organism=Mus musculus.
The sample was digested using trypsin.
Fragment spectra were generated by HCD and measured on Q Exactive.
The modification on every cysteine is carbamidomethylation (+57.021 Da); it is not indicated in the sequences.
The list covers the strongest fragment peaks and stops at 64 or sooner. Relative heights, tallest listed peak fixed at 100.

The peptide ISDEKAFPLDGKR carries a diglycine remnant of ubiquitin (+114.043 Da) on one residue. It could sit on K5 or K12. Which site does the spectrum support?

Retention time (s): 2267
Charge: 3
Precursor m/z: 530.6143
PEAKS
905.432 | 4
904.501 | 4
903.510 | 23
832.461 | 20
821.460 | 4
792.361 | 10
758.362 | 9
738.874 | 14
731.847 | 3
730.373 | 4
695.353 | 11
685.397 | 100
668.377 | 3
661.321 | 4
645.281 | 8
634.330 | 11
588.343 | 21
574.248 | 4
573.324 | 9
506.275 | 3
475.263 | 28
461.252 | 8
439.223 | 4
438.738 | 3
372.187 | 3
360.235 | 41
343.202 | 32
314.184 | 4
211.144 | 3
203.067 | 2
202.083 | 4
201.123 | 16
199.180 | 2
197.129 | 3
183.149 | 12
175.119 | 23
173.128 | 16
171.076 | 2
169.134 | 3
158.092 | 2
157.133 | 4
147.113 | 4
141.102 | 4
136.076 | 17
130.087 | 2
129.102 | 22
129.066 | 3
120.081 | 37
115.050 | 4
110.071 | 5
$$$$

A modification at K5 accounts for y_6²⁺ at 343.202, y_3 at 360.235 and y_6 at 685.397, whereas one at K12 does not. It is on K5, making the peptide ISDEK(+114.04)AFPLDGKR.

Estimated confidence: near certain, 99%
Interpreted peaks:
  120.081 Imm-F
  158.092 y_1-NH3
  173.128 a_2
  175.119 y_1
  183.149 internal PL-CO
  201.123 b_2
  203.067 internal SD
  211.144 internal PL
  314.184 internal K(+114.04)A
  343.202 y_6²⁺
  360.235 y_3
  372.187 internal EK(+114.04)
  461.252 internal K(+114.04)AF
  475.263 y_4
  573.324 y_9²⁺
  574.248 internal SDEK(+114.04)
  588.343 y_5
  668.377 y_6-NH3
  685.397 y_6
  695.353 y_11²⁺
  730.373 y_12-NH3²⁺
  738.874 y_12²⁺
  758.362 b_6
  832.461 y_7
  903.510 y_8
  905.432 b_7